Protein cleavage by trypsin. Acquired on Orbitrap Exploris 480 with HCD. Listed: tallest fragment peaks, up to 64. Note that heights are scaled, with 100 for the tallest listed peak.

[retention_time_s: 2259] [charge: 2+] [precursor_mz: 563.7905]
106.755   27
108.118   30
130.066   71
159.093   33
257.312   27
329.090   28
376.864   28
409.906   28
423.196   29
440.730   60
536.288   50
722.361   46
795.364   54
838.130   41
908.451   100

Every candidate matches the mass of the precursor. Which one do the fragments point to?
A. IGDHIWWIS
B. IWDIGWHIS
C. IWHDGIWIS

A, sequence IGDHIWWIS. Matched b and y ions per candidate: 4 for A, 1 for B and 2 for C.

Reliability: very high
Annotation: 159.093 = immonium W, 423.196 = b4, 536.288 = b5, 722.361 = b6, 908.451 = b7